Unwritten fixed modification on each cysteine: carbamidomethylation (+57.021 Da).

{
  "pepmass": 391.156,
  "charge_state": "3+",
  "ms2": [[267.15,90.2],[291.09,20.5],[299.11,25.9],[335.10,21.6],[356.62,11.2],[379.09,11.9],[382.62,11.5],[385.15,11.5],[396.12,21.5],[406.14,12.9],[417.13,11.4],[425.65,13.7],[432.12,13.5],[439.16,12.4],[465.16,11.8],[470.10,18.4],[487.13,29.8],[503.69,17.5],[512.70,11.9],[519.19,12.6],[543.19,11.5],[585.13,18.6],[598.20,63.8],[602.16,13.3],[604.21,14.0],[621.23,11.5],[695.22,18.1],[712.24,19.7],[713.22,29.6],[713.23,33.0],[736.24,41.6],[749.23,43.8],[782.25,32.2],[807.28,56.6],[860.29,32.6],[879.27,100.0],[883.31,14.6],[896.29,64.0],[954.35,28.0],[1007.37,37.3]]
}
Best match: FFFDVGCNK + a calcium ion in place of two protons (+37.947 Da) (site open)
Match confidence: 0.30
Measured neutral mass: 1170.446 Da
Fragment ions: a2 at 267.15, y6-H2O 2+ at 356.62, p-H2O 3+ at 385.15, y7 2+ at 439.16, internal-D(ca)VGC at 470.10, y8-H2O 2+ at 503.69, y8 2+ at 512.70, y6-H2O at 712.24, y6-NH3 at 713.22, y7-NH3 at 860.29, y8-NH3 at 1007.37

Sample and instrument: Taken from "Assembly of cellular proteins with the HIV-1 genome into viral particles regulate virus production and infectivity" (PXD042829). This sample is of Homo sapiens origin. Sample details: strain: Jurkat Flp-In T-REx; material: GFP-trap immunoprecipitate from cell lysate. The protein sample was treated with trypsin for digestion. The data come from Q Exactive. Where isotope peaks gave a fragment's charge, it was converted to its singly charged m/z.